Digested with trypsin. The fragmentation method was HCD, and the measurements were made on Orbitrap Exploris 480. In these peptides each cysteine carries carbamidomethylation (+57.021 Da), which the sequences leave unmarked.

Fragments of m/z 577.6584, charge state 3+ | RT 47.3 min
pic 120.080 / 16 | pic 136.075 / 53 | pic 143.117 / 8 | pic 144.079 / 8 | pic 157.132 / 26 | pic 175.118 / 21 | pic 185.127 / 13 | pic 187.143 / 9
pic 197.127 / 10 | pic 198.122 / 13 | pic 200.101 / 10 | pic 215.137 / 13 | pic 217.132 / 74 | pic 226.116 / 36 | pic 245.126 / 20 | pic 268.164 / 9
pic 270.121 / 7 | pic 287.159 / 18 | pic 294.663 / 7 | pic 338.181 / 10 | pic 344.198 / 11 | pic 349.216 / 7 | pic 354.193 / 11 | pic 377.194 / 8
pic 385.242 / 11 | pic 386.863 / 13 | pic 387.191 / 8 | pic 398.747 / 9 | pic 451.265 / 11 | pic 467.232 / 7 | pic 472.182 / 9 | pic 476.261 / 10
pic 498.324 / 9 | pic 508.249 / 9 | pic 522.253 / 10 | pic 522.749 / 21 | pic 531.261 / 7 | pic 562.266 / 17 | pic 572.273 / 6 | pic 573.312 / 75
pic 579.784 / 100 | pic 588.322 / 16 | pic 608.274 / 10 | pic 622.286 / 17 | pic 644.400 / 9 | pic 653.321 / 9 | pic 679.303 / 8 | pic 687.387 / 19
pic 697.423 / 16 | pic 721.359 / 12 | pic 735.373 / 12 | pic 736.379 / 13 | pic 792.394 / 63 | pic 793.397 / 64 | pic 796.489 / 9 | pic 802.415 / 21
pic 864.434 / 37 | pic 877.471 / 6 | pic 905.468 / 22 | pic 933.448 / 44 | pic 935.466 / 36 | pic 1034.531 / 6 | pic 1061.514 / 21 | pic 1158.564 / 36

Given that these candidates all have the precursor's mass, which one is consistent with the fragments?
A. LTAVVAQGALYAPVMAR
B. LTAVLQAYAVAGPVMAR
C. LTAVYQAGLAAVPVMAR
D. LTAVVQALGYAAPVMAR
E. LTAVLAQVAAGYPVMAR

Answer: E

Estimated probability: 0.99
Ion assignments:
Y immonium	136.08
y1	175.12
a2	187.14
b2-H2O	197.13
internal AAG	200.10
b2	215.14
b3-H2O	268.16
y5^2	287.16
y3	377.19
b4	385.24
y4	476.26
b5	498.32
y5	573.31
b7	697.42
y6	736.38
y7	793.40
b8	796.49
y8	864.43
y9	935.47
y10	1034.53